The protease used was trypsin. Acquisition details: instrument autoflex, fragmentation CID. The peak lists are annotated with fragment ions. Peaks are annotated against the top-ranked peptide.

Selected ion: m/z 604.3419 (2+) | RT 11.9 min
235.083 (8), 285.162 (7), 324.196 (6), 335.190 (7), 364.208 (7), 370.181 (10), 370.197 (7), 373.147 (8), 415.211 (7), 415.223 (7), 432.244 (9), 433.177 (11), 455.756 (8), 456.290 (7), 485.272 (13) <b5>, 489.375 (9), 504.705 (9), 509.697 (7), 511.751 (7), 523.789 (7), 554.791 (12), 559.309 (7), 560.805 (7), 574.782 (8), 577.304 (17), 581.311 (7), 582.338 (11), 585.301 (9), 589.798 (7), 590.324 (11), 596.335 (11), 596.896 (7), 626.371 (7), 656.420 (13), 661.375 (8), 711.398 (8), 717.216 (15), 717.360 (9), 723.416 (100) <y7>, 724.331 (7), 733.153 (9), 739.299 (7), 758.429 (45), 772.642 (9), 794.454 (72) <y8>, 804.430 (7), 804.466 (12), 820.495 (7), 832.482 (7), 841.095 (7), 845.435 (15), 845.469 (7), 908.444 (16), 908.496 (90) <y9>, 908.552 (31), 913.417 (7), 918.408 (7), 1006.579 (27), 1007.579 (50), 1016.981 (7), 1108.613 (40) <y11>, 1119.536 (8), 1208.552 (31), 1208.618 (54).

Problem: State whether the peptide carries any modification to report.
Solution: Negative.

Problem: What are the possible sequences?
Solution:
* VTVNAPLHAGTK: confident

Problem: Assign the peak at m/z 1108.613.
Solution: m/z 1108.613 represents y11, namely the last 11 residues (TVNAPLHAGTK), charge 1+.

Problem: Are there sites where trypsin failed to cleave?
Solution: Missed sites: 0.

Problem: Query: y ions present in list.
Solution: y7, y8, y9 and y11.